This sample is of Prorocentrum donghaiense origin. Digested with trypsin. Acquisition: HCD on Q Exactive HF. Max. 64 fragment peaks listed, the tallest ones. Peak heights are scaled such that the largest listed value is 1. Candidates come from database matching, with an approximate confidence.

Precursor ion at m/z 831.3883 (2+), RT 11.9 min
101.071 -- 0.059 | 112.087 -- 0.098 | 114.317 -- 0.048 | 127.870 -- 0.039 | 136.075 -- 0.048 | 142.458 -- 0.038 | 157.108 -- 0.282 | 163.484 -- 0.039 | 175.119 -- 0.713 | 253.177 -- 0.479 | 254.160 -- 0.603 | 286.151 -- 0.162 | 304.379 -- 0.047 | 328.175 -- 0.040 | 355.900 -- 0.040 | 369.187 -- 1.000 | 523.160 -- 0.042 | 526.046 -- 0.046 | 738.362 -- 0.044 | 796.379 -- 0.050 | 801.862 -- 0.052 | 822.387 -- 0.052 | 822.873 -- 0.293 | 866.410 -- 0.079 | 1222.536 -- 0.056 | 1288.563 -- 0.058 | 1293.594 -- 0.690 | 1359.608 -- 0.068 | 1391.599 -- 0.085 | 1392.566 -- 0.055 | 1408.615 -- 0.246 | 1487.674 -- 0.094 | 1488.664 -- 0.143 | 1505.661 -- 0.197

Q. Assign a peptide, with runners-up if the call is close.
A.
1. RPDAQNNQSYNAQR - secure, 99%

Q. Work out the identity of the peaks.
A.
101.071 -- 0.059 imm. Q | 112.087 -- 0.098 imm. R-NH3 | 114.317 -- 0.048 unknown | 127.870 -- 0.039 unknown | 136.075 -- 0.048 imm. Y | 142.458 -- 0.038 unknown | 157.108 -- 0.282 y1-H2O+ | 163.484 -- 0.039 unknown | 175.119 -- 0.713 y1+ | 253.177 -- 0.479 unknown | 254.160 -- 0.603 b2+ | 286.151 -- 0.162 y2-NH3+ | 304.379 -- 0.047 unknown | 328.175 -- 0.040 unknown | 355.900 -- 0.040 unknown | 369.187 -- 1.000 b3+ | 523.160 -- 0.042 unknown | 526.046 -- 0.046 unknown | 738.362 -- 0.044 y6+ | 796.379 -- 0.050 b7+ | 801.862 -- 0.052 unknown | 822.387 -- 0.052 precursor-H2O++ | 822.873 -- 0.293 precursor-NH3++ | 866.410 -- 0.079 y7+ | 1222.536 -- 0.056 y10+ | 1288.563 -- 0.058 b11+ | 1293.594 -- 0.690 y11+ | 1359.608 -- 0.068 b12+ | 1391.599 -- 0.085 y12-NH3+ | 1392.566 -- 0.055 unknown | 1408.615 -- 0.246 y12+ | 1487.674 -- 0.094 b13+ | 1488.664 -- 0.143 y13-NH3+ | 1505.661 -- 0.197 y13+

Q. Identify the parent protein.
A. 25S rRNA (uridine-N(3))-methyltransferase BMT5-like domain-containing protein (PCOR1329_LOCUS73680, A0ABN9X7D0, Prorocentrum cordatum), residues 423 to 436.

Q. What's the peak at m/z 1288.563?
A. m/z 1288.563 corresponds to b11+, i.e. the first 11 residues (RPDAQNNQSYN), charge 1+.

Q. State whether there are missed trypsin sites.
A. None.

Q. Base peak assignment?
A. m/z 369.187 corresponds to b3+, i.e. the first 3 residues (RPD), charge 1+.